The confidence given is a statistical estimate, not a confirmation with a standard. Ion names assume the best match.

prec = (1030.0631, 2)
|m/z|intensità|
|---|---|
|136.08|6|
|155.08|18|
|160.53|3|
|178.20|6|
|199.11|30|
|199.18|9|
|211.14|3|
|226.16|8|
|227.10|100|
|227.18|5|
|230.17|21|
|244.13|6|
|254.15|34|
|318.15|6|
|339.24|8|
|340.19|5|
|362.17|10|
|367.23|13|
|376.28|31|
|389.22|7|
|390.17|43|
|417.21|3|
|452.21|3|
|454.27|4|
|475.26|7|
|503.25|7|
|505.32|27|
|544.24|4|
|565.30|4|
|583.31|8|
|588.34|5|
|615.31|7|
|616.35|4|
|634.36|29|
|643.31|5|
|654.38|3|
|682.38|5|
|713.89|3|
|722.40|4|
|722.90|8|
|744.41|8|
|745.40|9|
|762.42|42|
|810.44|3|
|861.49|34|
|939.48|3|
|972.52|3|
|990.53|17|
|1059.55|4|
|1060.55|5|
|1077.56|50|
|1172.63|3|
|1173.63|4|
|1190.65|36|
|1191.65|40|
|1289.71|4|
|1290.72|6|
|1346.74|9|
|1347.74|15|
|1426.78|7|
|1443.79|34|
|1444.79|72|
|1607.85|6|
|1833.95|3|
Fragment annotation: 376.28 (y1); 505.32 (y2); 634.36 (y3); 762.42 (y4); 861.49 (y5); 990.53 (y6); 1077.56 (y7); 1190.65 (y8); 1289.71 (y9); 1346.74 (y10); 1443.79 (y11); 722.40 (y11(2+)); 227.18 (b2); 616.35 (y3-H2O); 744.41 (y4-H2O); 745.40 (y4-NH3); 972.52 (y6-H2O); 1059.55 (y7-H2O); 1172.63 (y8-H2O); 199.18 (a2); 155.08 (internal PG); 199.11 (internal PE-CO); 211.14 (internal LP); 227.10 (internal PE); 254.15 (internal PGV); 318.15 (internal YPG); 340.19 (internal LPE); 367.23 (internal PGVL); 390.17 (internal PEY); 417.21 (internal YPGV); 454.27 (internal PGVLS); 503.25 (internal LPEY); 544.24 (internal PEYPG); 583.31 (internal PGVLSE); 643.31 (internal PEYPGV); 136.08 (imm Y); 230.17 (whole tag); 1060.55 (y7-H2O iso1); 1173.63 (y8-H2O iso1); 1191.65 (y8 iso1); 1290.72 (y9 iso1); 1347.74 (y10 iso1)
Candidate peptides:
1. LLPEYPGVLSEVQEEK[TMT6plex] (confident, 99%)
Modifications: a TMT 6/10/11-plex tag on K16; Formula: C91[13C]4H152N19[15N]O30; Precursor mass error: +1.4 ppm; Matched intensity: 80%; Bond coverage: 12 of 15; Protein: Dihydrofolate reductase (Dhfr, P00375); Location: 159-174; Taxon: Mus musculus

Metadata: Species sampled: Mus musculus. Sample details: run type: fraction series; material: liver; genotype: Hlcs floxed; time: 24 h fasted; tmt mix: eGFP-injected control and iCre-injected Hlcs liver knockout; fraction: 17. Proteolysis was carried out with trypsin. The measurements used Orbitrap Fusion Lumos as the mass spectrometer and HCD for fragmentation.